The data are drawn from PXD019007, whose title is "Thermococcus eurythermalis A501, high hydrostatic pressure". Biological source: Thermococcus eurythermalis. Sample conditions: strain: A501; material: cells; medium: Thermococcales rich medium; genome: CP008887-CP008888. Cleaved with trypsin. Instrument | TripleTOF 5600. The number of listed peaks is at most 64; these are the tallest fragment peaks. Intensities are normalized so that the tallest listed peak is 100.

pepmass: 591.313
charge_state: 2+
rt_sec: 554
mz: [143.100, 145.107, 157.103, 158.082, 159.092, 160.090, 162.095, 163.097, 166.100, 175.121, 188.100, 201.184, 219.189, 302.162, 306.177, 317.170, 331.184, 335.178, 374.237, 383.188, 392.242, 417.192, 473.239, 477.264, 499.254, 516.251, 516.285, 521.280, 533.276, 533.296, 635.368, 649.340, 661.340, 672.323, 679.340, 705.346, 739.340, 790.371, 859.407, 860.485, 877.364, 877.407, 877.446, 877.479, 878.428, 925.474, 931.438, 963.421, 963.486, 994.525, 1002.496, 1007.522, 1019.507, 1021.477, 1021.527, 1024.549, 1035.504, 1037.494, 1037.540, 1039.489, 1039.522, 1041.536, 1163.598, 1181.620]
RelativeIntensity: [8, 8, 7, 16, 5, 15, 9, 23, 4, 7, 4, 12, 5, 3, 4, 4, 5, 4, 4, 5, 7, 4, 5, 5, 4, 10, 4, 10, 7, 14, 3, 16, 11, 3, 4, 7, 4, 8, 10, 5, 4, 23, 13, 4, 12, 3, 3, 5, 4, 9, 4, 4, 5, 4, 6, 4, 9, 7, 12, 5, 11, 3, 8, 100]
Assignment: (+304.21)-SEQPGGFR
Confidence: fairly high, 90%
PTMs: an iTRAQ 8-plex tag on the N-terminus
Elemental formula: C44[13C]7H80N15[15N]O16
Calculated mass: 1180.6143 Da
Matched intensity: 32%
Bond coverage: 4 of 7
Protein: GGDEF domain-containing protein (TEU_10800, A0A097QWB6)
Protein's organism: Thermococcus eurythermalis
Assignments: 175.121 is y1, 533.276 is y5, 661.340 is y6, 790.371 is y7, 392.242 is b1, 521.280 is b2, 649.340 is b3, 1007.522 is b7, 516.251 is y5-17, 1181.620 is parent